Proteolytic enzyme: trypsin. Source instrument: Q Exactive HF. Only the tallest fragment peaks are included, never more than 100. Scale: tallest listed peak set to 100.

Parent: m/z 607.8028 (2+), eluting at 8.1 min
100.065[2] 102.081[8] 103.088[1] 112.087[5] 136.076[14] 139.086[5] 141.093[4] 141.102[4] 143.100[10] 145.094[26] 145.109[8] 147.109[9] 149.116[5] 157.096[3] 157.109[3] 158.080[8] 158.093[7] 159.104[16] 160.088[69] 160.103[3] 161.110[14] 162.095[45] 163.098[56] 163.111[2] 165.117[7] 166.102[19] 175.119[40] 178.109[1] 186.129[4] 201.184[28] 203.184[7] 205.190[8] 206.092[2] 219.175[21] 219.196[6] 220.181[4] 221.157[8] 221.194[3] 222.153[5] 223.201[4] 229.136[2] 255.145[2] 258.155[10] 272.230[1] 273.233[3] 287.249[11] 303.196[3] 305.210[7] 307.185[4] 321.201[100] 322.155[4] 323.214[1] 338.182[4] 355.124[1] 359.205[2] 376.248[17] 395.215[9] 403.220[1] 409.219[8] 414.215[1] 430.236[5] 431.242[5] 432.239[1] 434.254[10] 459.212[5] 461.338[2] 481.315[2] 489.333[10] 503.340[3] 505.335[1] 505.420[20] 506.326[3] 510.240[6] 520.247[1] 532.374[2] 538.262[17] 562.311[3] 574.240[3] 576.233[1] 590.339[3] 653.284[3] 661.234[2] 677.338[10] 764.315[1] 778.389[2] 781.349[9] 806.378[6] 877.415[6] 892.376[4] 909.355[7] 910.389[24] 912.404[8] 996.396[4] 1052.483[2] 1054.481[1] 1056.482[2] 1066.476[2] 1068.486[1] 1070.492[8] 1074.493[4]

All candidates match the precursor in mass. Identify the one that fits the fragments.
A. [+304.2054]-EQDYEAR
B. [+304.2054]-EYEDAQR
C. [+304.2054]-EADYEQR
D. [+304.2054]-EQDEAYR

Result: D, [+304.2054]-EQDEAYR. The matched b and y ions number 7 for A, 3 for B, 3 for C and 11 for D.

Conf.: confident, 99%
Fragment matches:
ion	m/z
immonium R-NH3	112.087
immonium Y	136.076
y1-H2O	157.109
y1-NH3	158.093
y1	175.119
tag ion	305.210
y2	338.182
y3	409.219
b1	434.254
y4-H2O	520.247
y4	538.262
b2	562.311
y5	653.284
b3	677.338
y6-NH3	764.315
a4	778.389
y6	781.349
b4	806.378
b5	877.415